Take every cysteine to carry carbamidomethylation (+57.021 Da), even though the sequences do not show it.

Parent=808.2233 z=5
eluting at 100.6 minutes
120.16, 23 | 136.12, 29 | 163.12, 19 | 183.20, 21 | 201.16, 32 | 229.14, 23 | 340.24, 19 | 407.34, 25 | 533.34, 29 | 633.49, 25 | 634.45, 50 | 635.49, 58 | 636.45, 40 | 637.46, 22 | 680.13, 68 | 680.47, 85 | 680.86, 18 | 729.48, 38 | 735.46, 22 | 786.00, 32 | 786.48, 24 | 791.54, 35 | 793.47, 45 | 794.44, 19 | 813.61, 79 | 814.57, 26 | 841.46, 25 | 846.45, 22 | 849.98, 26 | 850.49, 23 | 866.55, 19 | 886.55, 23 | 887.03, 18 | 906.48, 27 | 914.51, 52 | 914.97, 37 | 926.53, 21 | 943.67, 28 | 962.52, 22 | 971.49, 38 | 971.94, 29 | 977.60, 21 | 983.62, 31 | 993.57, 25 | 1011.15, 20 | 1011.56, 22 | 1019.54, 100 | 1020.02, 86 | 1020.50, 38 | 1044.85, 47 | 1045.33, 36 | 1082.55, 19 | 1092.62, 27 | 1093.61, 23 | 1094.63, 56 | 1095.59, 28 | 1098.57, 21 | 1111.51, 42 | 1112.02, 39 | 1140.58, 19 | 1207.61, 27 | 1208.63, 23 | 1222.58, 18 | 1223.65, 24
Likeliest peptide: CSEGVFLLTTTPRPVIVEPLEQLDDEDGLPEKLAQK
Conf.: secure
Modified residues: only the fixed ones
Calculated mass: 4036.0715 Da
Precursor error: +2.1 ppm
Cleavages seen: 15 of 35
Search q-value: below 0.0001
Source protein: Splicing factor, proline- and glutamine-rich (SFPQ, P23246)
Taxon: Homo sapiens
Observed mass: 4036.080 Da
Order not shown by the fragments: C1-V5, F6-L7, P12-I16, V17-E18, P19-L20, D24-E26, P30-K36
Ion assignments:
120.16, 23 (Imm-F) | 136.12, 29 (n/a) | 163.12, 19 (n/a) | 183.20, 21 (n/a) | 201.16, 32 (n/a) | 229.14, 23 (n/a) | 340.24, 19 (n/a) | 407.34, 25 (y7 2+) | 533.34, 29 (b5) | 633.49, 25 (n/a) | 634.45, 50 (n/a) | 635.49, 58 (n/a) | 636.45, 40 (n/a) | 637.46, 22 (n/a) | 680.13, 68 (y18 3+ or b6) | 680.47, 85 (n/a) | 680.86, 18 (n/a) | 729.48, 38 (y13 2+) | 735.46, 22 (n/a) | 786.00, 32 (y14 2+) | 786.48, 24 (n/a) | 791.54, 35 (n/a) | 793.47, 45 (b7) | 794.44, 19 (b7 M+1) | 813.61, 79 (y7) | 814.57, 26 (y7 M+1) | 841.46, 25 (n/a) | 846.45, 22 (n/a) | 849.98, 26 (y15 2+) | 850.49, 23 (n/a) | 866.55, 19 (n/a) | 886.55, 23 (b16 2+) | 887.03, 18 (n/a) | 906.48, 27 (b8) | 914.51, 52 (y16 2+) | 914.97, 37 (n/a) | 926.53, 21 (y8) | 943.67, 28 (y25 3+) | 962.52, 22 (n/a) | 971.49, 38 (n/a) | 971.94, 29 (n/a) | 977.60, 21 (y26 3+) | 983.62, 31 (y9) | 993.57, 25 (n/a) | 1011.15, 20 (n/a) | 1011.56, 22 (n/a) | 1019.54, 100 (y18 2+) | 1020.02, 86 (n/a) | 1020.50, 38 (n/a) | 1044.85, 47 (y28 3+) | 1045.33, 36 (n/a) | 1082.55, 19 (y29 3+) | 1092.62, 27 (n/a) | 1093.61, 23 (n/a) | 1094.63, 56 (n/a) | 1095.59, 28 (n/a) | 1098.57, 21 (y10) | 1111.51, 42 (n/a) | 1112.02, 39 (n/a) | 1140.58, 19 (n/a) | 1207.61, 27 (n/a) | 1208.63, 23 (n/a) | 1222.58, 18 (n/a) | 1223.65, 24 (n/a)

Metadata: This one is from Homo sapiens. Proteins were digested with trypsin. MS/MS on Orbitrap Fusion Lumos, fragmentation by HCD. Fragment m/z values are accurate only to about 0.5.